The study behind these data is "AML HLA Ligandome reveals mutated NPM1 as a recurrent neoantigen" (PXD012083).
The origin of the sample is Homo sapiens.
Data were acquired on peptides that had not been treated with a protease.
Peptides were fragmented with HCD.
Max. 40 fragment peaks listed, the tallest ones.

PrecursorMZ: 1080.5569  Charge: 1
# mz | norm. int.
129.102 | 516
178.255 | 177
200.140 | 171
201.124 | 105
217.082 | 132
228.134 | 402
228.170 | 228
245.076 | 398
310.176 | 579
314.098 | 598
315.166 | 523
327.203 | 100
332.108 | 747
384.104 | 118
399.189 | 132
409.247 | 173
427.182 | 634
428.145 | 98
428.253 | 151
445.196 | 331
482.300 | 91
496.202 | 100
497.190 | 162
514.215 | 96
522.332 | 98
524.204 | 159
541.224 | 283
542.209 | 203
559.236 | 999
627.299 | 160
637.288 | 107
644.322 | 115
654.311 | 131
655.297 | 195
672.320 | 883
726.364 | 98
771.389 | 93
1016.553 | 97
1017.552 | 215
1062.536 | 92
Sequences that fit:
- DQISDIVYK, 70%
- EDKADLVKY, 15%
The evidence is split between these peptides.
Neutral mass: 1079.550 Da
Peaks accounted for for the leading candidate: 129.102 [y1-H2O], 201.124 [internal IS], 310.176 [y2], 409.247 [y3], 427.182 [b4-NH3], 522.332 [y4], 541.224 [b5-H2O], 542.209 [b5-NH3], 559.236 [b5], 644.322 [a6], 654.311 [b6-H2O], 655.297 [b6-NH3], 672.320 [b6], 771.389 [b7]